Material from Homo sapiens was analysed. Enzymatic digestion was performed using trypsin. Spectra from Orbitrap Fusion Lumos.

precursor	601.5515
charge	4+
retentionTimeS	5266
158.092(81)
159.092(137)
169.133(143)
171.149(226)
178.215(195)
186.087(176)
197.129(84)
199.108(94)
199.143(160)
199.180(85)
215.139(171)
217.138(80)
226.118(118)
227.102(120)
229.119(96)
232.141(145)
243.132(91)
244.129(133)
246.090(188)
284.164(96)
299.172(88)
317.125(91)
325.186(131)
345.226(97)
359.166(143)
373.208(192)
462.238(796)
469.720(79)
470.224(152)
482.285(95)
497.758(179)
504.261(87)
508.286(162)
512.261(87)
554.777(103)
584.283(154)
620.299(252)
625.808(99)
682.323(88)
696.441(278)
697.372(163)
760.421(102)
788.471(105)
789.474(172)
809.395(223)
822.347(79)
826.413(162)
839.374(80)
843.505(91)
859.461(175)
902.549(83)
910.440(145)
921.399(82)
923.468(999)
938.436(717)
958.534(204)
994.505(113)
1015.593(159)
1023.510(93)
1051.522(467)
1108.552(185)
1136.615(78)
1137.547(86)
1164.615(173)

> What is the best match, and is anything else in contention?
VYRDFQELLMNAPESQHLGR, 99%

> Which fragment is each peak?
158.092 = y1-NH3, 186.087 = NA internal, 199.108 = PE-CO internal, 215.139 = EL-CO internal, 227.102 = PE internal, 232.141 = y2, 243.132 = EL internal, 246.090 = MN internal, 345.226 = y3, 462.238 = y8(2+), 469.720 = b7(2+), 482.285 = y4, 497.758 = y9(2+), 554.777 = y10(2+), 620.299 = y11(2+), 697.372 = y6, 809.395 = b6, 826.413 = y7, 910.440 = a7, 921.399 = b7-NH3, 923.468 = y8, 938.436 = b7, 994.505 = y9, 1051.522 = b8, 1108.552 = y10, 1136.615 = a9, 1164.615 = b9